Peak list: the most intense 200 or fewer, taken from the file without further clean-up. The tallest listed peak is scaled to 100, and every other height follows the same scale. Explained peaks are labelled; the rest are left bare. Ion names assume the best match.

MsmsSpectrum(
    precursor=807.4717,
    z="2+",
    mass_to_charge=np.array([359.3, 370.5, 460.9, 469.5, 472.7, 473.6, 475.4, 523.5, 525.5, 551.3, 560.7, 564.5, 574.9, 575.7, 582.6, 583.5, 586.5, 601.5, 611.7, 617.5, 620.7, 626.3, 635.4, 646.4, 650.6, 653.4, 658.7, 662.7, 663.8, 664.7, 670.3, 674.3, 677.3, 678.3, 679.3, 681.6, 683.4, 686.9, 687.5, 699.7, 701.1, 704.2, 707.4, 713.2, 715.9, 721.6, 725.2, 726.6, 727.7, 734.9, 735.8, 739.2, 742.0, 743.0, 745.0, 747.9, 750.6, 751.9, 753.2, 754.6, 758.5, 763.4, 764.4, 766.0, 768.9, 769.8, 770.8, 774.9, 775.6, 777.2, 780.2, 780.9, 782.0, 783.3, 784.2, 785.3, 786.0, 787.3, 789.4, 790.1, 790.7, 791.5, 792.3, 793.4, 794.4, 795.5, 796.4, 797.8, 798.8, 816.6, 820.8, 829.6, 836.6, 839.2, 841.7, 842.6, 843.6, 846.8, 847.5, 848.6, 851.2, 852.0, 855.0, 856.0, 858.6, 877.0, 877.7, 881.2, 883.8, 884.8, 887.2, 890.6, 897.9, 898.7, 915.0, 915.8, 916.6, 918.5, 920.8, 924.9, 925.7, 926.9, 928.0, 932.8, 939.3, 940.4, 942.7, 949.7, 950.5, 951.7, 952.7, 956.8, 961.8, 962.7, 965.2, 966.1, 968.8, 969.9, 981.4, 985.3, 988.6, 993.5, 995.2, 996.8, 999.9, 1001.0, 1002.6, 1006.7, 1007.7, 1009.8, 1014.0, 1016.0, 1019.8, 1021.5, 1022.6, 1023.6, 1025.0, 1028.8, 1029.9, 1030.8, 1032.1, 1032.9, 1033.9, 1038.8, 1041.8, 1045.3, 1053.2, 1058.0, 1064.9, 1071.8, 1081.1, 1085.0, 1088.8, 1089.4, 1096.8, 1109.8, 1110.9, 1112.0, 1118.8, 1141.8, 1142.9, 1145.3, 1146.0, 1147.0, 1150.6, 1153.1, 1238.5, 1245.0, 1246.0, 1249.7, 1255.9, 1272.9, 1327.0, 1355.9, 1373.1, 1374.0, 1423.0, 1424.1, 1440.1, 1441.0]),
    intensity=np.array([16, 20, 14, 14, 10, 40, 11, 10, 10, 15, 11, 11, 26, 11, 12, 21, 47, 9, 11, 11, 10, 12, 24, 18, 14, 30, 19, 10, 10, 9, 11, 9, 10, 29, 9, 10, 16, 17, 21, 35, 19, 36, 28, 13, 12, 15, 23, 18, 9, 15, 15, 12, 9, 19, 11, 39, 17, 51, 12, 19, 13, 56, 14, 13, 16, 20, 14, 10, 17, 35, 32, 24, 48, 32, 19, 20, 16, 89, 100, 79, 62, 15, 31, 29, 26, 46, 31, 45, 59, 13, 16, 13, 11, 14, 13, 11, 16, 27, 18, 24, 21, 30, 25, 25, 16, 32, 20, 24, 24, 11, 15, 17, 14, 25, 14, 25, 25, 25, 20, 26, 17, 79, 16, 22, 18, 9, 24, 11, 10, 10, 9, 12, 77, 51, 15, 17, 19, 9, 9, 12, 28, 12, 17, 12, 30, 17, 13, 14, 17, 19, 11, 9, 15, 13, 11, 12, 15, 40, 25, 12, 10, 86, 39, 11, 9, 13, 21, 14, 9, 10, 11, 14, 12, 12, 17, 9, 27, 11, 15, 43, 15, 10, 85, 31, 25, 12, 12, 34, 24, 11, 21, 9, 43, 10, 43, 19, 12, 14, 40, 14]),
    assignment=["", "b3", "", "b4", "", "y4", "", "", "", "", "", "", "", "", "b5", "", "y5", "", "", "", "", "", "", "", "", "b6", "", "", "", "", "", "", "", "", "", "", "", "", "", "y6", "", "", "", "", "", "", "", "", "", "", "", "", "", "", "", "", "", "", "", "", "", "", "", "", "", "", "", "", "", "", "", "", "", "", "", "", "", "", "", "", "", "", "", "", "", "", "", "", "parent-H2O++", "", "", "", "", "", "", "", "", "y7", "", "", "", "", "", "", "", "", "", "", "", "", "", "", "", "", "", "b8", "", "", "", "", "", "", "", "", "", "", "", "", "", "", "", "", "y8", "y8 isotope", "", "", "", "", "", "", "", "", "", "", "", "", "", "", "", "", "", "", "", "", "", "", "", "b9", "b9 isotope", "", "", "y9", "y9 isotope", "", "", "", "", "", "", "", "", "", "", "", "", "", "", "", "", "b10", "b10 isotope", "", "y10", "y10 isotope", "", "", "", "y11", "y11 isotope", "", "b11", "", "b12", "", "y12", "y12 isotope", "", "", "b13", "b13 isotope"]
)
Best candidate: LQQVLADFLLNAIR [99%]
Modified residues: none
Calculated mass: 1612.9301 Da
Error: -0.8 ppm
Share of listed intensity explained: 24%
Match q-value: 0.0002
Observed mass: 1612.929 Da

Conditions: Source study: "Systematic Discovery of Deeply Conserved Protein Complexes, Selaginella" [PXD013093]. The origin of the sample is Selaginella moellendorffii. Sample conditions: run type: fraction series; material: green tissue; extract: native protein extract, size exclusion chromatography; fraction: SEC fraction 05. Digestion enzyme: trypsin. Instrument of acquisition: Orbitrap Fusion Lumos. Low-resolution MS/MS; allow 0.5 m/z on fragment masses.